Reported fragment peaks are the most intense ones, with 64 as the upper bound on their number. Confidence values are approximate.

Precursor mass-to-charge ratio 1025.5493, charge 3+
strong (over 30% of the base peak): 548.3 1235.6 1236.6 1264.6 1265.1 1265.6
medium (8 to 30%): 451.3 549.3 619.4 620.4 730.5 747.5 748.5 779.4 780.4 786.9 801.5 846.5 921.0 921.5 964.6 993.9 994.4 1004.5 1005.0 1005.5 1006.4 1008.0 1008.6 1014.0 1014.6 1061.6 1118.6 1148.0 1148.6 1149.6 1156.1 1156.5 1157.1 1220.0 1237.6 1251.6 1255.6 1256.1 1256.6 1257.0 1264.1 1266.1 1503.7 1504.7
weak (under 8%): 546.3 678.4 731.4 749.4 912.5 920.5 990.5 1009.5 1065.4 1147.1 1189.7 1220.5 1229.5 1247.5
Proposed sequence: (+304.21)-GTSQTPNASSPGNPTALANGTVQAPK(+304.21)
Confidence: confident
Chemical formula: C118[13C]14H218N34[15N]4O45
Calculated monoisotopic mass: 3073.6289 Da
Precursor mass error: -0.9 ppm
Intensity explained: 48%
Backbone bonds with an ion: 14 of 25
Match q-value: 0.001
Protein: Lysophospholipid acyltransferase LPCAT4 (LPCAT4, Q643R3)
Residues: 495-520
Species: Homo sapiens
Fragment ions:
| m/z | ion |
|---|---|
| 451.3 | y1 |
| 548.3 | y2 |
| 549.3 | y2+i |
| 619.4 | y3 |
| 620.4 | y3+i |
| 678.4 | b4 |
| 730.5 | y4-NH3 |
| 731.4 | y4-NH3+i |
| 747.5 | y4 |
| 748.5 | y4+i |
| 779.4 | b5 |
| 780.4 | b5+i |
| 786.9 | y13(2+) |
| 846.5 | y5 |
| 920.5 | y16(2+) |
| 990.5 | b7 |
| 1004.5 | y7 |
| 1008.0 | y18(2+) |
| 1061.6 | b8 |
| 1118.6 | y8 |
| 1148.6 | b9 or y21(2+) |
| 1189.7 | y9 |
| 1235.6 | b10 |
| 1236.6 | b10+i |
| 1264.6 | b24(2+) |
| 1503.7 | b13 |

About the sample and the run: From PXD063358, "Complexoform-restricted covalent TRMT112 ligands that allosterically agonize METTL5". Organism of origin: Homo sapiens. Experimental condition: strain: Ramos; material: cells; extract: streptavidin enrichment of probe-labelled proteins (protein-directed ABPP); method: TMT multiplex, MS3, Orbitrap; multiplexed conditions: DMSO or competitors FWG-1A, FWG-1B, FWG-2A, FWG-2B (50 µM, 3 h) followed by alkyne probes FWG-3A, FWG-3B, FWG-4A, FWG-4B (10 µM, 1 h); fraction: 07. Digestion: trypsin. Fragmentation mode: CID. Fragment masses are of low resolution, good to about 0.5 m/z.